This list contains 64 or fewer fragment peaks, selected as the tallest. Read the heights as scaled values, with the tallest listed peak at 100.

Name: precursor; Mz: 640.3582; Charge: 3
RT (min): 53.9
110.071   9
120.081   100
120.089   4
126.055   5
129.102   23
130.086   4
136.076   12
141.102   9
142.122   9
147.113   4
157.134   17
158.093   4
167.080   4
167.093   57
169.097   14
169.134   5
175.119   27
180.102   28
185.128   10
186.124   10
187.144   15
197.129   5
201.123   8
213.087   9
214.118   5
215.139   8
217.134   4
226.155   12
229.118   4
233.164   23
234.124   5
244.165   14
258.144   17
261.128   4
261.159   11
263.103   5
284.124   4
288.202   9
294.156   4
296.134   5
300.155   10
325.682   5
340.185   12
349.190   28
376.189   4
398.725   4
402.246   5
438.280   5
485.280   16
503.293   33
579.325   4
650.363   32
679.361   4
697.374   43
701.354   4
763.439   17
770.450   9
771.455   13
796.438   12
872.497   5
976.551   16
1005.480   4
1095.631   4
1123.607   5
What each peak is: 175.119 y(1) | 288.202 y(2) | 402.246 y(3) | 503.293 y(4) | 697.374 y(5) | 349.190 y(5)(2+) | 796.438 y(6) | 398.725 y(6)(2+) | 169.097 b(2) | 438.280 b(4) | 650.363 b(6) | 325.682 b(6)(2+) | 763.439 b(7) | 976.551 b(9) | 1123.607 b(10) | 158.093 y(1)-NH3 | 485.280 y(4)-H2O | 679.361 y(5)-H2O | 340.185 y(5)-H2O(2+) | 141.102 a(2) | 1095.631 a(10) | 186.124 internal VN-CO | 201.123 internal DI-CO | 213.087 internal PD | 214.118 internal VN | 229.118 internal DI | 294.156 internal VH[Carbamidomethyl] | 296.134 internal H[Carbamidomethyl]T | 579.325 internal PIRPD | 110.071 immonium H | 120.081 immonium F
Sequence: APIRPDIVNFVH[Carbamidomethyl]TNLR - highly likely, 90%
Modifications: carbamidomethylation on H12
Calculated mass: 1918.0537 Da
Error: -0.5 ppm
Source protein: Large ribosomal subunit protein uL4 (RPL4, P36578)
Residues: 30-45
Protein's organism: Homo sapiens
Observed mass: 1918.053 Da
Order not shown by the fragments: A1-P2, I3-R4, P5-D6, V8-N9

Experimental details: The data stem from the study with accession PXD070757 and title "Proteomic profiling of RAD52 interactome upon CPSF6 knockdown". The origin of the sample is Homo sapiens. The study maps proteins that co-purify with FLAG-tagged RAD52 in HEK293T cells and asks how the interactome changes when CPSF6 is depleted by shRNA. RAD52-FLAG pulldowns from CPSF6-knockdown and control-shRNA cells are compared, with an empty-vector FLAG pulldown as background control. Recorded for this sample: strain: HEK293T; material: cells; genotype: control shRNA; treatment: RAD52-FLAG bait; extract: anti-FLAG immunoprecipitation. Digestion protease: trypsin. Note that the data were acquired on Q Exactive with HCD fragmentation.